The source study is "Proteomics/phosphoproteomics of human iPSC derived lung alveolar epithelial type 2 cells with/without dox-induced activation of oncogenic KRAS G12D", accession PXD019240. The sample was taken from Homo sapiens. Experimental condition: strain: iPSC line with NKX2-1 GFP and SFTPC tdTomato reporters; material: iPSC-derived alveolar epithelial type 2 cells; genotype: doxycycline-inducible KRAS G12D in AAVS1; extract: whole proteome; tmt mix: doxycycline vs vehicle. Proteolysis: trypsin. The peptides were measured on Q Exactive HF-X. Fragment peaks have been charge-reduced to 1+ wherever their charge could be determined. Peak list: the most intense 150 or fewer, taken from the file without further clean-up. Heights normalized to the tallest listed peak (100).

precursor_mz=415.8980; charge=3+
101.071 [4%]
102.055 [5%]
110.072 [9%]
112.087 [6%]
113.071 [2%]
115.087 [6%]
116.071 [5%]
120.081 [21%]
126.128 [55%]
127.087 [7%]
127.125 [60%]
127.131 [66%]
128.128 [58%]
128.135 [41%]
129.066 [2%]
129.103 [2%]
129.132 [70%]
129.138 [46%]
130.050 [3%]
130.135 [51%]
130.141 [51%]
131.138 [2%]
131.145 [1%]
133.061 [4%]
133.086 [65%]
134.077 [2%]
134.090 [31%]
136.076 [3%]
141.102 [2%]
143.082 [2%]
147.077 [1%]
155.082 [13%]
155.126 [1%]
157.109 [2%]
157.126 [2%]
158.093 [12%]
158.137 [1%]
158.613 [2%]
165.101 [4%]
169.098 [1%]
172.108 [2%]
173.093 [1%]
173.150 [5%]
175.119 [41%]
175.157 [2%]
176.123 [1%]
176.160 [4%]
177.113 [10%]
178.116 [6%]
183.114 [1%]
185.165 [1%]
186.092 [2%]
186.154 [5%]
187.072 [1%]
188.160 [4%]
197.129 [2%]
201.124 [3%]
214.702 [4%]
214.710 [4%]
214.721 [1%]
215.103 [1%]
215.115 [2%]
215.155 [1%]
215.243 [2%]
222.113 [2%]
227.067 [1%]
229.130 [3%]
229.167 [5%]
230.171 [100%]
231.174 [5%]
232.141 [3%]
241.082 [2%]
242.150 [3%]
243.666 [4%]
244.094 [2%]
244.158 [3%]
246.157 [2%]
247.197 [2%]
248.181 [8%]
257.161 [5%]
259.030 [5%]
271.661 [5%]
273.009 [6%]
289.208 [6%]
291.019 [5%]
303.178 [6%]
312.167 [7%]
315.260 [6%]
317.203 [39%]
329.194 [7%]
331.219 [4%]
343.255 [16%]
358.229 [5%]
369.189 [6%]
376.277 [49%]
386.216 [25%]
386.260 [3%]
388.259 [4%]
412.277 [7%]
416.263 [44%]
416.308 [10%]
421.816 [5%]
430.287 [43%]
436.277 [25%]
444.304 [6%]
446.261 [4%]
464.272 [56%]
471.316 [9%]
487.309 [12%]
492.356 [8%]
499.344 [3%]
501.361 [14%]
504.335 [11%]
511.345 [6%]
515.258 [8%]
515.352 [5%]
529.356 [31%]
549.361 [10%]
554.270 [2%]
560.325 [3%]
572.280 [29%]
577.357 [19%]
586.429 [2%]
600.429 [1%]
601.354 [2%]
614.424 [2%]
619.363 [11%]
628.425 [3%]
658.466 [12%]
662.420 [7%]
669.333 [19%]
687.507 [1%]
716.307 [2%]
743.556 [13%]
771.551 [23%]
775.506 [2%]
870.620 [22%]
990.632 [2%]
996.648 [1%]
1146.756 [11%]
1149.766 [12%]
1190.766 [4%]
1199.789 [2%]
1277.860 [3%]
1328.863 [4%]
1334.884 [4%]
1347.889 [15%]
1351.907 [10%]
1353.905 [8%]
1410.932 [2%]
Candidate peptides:
1. [TMT6plex]-SFLPGEGPGR, probability 0.99
Molecular formula: C53[13C]4H89N14[15N]O16; Precursor error: +0.4 ppm; Bonds covered: 9 of 9; Protein's organism: Homo sapiens; Stretches of unproven order: none
Peak labels: 102.055 immonium E, 112.087 immonium R-NH3, 120.081 immonium F, 126.128 tag reporter, 127.125 tag reporter, 127.131 tag reporter, 128.128 tag reporter, 128.135 tag reporter, 129.132 tag reporter, 129.138 tag reporter, 130.135 tag reporter, 130.141 tag reporter, 131.138 tag reporter, 131.145 tag reporter, 157.109 y1-H2O+, 158.093 y1-NH3+, 165.101 y3++, 175.119 y1+, 176.123 y1+ 13C, 215.115 y2-NH3+, 230.171 whole tag, 231.174 whole tag 13C, 232.141 y2+, 244.094 internal GEG, 289.208 a1+, 312.167 y3-NH3+, 317.203 b1+, 329.194 y3+, 369.189 y4-NH3+, 386.216 y4+, 436.277 a2+, 446.261 b2-H2O+, 464.272 b2+, 515.258 y5+, 549.361 a3+, 554.270 y6-H2O+, 572.280 y6+, 577.357 b3+, 669.333 y7+